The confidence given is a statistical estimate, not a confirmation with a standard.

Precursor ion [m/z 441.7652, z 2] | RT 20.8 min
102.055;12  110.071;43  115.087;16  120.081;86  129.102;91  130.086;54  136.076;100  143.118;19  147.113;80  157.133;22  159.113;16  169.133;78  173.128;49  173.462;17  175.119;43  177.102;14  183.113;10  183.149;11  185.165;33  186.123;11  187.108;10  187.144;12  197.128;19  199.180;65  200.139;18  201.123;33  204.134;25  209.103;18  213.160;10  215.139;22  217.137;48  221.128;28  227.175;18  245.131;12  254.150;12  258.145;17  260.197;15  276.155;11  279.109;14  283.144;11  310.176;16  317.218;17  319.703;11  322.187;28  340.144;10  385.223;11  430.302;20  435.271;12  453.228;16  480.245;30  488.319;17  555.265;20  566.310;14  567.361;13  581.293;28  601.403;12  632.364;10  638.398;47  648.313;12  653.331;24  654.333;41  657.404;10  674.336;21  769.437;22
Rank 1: LMAHLLGK, probability 70%; or IMAHLLGK, probability 25%
I/L variants: identical fragment masses.
Ions assigned (first sequence):
| m/z | ion |
|---|---|
| 110.071 | H immonium |
| 129.102 | y1-H2O |
| 130.086 | y1-NH3 |
| 147.113 | y1 |
| 186.123 | y2-H2O |
| 187.108 | y2-NH3 |
| 204.134 | y2 |
| 217.137 | a2 |
| 245.131 | b2 |
| 317.218 | y3 |
| 319.703 | y6++ |
| 322.187 | internal AHL |
| 340.144 | internal MAH |
| 385.223 | y7++ |
| 430.302 | y4 |
| 435.271 | internal AHLL |
| 453.228 | b4 |
| 566.310 | b5 |
| 567.361 | y5 |
| 638.398 | y6 |
| 769.437 | y7 |

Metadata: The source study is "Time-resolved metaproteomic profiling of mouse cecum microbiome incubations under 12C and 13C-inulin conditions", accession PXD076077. Protease used: trypsin. Run on Orbitrap Fusion, fragmented with HCD.